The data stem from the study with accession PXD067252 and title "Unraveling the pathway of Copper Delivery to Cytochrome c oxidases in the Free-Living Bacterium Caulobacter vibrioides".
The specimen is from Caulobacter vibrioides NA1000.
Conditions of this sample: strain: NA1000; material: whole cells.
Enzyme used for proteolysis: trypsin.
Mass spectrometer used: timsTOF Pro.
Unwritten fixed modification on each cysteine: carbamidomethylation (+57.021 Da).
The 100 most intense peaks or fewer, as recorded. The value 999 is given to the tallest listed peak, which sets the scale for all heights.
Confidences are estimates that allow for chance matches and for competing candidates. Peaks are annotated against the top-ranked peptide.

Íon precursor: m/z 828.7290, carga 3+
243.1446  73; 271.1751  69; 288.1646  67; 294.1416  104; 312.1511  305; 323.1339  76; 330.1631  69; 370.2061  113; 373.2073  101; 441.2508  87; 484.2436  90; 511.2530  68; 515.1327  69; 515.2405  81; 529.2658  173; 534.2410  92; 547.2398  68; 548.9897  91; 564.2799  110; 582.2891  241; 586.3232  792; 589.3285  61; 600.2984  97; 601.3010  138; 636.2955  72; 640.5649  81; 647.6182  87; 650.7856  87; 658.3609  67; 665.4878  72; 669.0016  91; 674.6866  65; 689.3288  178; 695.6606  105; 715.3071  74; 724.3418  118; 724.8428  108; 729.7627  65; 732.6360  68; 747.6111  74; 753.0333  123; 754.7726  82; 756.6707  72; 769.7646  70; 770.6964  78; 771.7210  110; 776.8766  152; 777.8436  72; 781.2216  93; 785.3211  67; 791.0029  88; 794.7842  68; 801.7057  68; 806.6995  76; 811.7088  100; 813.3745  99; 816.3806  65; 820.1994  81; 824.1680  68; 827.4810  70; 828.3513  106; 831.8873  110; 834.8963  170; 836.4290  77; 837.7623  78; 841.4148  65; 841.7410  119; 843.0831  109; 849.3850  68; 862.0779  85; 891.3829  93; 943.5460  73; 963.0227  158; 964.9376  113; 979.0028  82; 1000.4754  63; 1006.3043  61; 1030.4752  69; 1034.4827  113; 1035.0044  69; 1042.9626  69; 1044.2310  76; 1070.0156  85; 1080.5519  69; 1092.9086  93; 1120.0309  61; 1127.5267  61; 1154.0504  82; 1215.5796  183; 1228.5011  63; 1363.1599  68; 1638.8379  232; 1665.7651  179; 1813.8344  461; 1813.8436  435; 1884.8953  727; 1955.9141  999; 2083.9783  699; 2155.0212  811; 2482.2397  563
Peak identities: 586.3232 y6, 1813.8436 y16, 1884.8953 y17, 1955.9141 y18, 2083.9783 y19, 2155.0212 y20, 1127.5267 y21^2, 330.1631 b3, 529.2658 b5, 600.2984 b6, 1030.4752 b10, 312.1511 b3-H2O, 511.2530 b5-H2O, 582.2891 b6-H2O, 724.3418 b13-NH3^2, 724.8428 b13-NH3^2 M+1
Best candidate: ETVAQAAFDPYRDAEYAPGADVK
Assignment confidence: probable, 90%
Molecular formula: C110H162N28O38
Calculated monoisotopic mass: 2483.1605 Da
Precursor error: +1.9 ppm
Cleavages seen: 8 of 22
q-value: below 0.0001
From protein: Choline dehydrogenase (CCNA_02725, A0A0H3CBD0)
Residues: 432-454
Order not shown by the fragments: E1-T2, F8-P10, Y11-A17, P18-K23